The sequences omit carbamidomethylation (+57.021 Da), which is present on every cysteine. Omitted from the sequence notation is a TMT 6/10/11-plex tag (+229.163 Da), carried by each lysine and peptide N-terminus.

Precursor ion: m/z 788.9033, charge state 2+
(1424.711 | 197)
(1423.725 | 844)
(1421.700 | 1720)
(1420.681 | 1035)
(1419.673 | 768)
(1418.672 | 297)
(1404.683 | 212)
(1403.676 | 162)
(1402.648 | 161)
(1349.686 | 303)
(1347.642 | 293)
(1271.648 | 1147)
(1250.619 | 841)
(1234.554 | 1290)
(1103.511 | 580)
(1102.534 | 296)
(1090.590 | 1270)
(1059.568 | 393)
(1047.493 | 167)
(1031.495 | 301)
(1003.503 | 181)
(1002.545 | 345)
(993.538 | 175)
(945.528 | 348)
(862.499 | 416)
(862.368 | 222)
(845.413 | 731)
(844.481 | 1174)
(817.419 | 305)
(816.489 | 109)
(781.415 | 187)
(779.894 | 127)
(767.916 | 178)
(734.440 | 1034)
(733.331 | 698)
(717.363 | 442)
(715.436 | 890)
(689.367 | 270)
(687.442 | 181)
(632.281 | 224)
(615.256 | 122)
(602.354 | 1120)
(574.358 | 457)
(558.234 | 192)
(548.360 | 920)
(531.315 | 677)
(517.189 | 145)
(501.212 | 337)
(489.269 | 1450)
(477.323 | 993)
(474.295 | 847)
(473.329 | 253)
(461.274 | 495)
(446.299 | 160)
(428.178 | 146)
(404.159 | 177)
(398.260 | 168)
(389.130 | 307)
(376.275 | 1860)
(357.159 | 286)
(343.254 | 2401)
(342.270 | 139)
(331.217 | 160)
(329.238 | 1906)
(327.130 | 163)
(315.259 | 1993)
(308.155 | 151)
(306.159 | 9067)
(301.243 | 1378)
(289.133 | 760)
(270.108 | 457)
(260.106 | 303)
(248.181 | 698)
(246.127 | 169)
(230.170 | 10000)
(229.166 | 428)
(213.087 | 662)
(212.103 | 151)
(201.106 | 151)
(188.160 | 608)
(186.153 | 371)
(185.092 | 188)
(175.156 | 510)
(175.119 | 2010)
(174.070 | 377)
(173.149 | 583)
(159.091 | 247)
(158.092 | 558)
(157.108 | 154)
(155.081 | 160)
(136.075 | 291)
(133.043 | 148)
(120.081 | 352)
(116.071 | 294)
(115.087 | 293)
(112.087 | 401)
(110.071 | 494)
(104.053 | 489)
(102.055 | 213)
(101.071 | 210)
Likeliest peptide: IMGALETGGPDMR 0.99
Chemical formula: C63[13C]4H114N17[15N]O21S2
Calculated mass: 1575.7952 Da
Precursor error: -2.0 ppm
Protein match: Keratin 18b (LOC100696071, I3KTF3)
Taxon: Oreochromis niloticus
Order not fixed by the main ion series: P10-D11
Ions assigned: 175.119 (y1), 306.159 (y2), 632.281 (y6), 733.331 (y7), 862.368 (y8), 1103.511 (y11), 1234.554 (y12), 343.254 (b1), 474.295 (b2), 531.315 (b3), 602.354 (b4), 715.436 (b5), 844.481 (b6), 945.528 (b7), 1002.545 (b8), 1059.568 (b9), 1271.648 (b11), 157.108 (y1-H2O), 158.092 (y1-NH3), 289.133 (y2-NH3), 404.159 (y3-NH3), 501.212 (y4-NH3), 558.234 (y5-NH3), 615.256 (y6-NH3), 315.259 (a1), 446.299 (a2), 574.358 (a4), 687.442 (a5), 816.489 (a6), 779.894 (prec-H2O++), 212.103 (internal GGP), 260.106 (internal MGA), 270.108 (internal GPD), 327.130 (internal GGPD), 102.055 (imm. E), 104.053 (imm. M), 112.087 (imm. R-NH3), 230.170 (tag ion)

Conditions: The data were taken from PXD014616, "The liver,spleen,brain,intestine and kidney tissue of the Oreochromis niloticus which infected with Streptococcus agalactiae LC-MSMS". The origin of the sample is Oreochromis niloticus niloticus. Proteolytic enzyme: trypsin. The instrument was Q Exactive, and the fragmentation method was HCD.